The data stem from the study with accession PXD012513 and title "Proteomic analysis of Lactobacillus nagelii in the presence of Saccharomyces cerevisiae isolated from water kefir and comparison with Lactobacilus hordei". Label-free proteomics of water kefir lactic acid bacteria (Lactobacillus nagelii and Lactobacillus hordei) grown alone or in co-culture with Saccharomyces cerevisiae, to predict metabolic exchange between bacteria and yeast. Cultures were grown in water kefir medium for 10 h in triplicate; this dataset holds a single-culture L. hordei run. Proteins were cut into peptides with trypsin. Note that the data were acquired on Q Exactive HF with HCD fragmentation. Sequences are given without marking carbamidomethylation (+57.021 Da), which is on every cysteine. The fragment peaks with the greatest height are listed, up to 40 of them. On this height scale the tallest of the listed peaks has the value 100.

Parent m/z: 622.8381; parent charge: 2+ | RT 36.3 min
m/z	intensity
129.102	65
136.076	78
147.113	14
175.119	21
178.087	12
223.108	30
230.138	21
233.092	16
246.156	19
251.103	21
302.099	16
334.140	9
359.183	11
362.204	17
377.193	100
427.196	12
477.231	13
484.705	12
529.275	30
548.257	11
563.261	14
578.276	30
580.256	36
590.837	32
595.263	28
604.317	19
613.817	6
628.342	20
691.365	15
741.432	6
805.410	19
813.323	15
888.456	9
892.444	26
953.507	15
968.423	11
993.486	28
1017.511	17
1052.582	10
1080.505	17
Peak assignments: 175.119 [y1]; 246.156 [y2]; 529.275 [y5]; 628.342 [y6]; 741.432 [y7]; 888.456 [y8]; 1017.511 [y9]; 953.507 [y9-64]; 590.837 [p-64^2]
Best match: KVEM(ox)IVGPEAR
Confidence in the match: almost certain
Modified residues: oxidation on M4; Elemental formula: C53H93N15O17S; Precursor error: +1.8 ppm; Matched intensity: 19%; Bonds covered: 7 of 10; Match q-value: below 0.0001; Species: Liquorilactobacillus hordei; Neutral mass: 1243.662 Da; Stretches of unproven order: K1-V2, G7-E9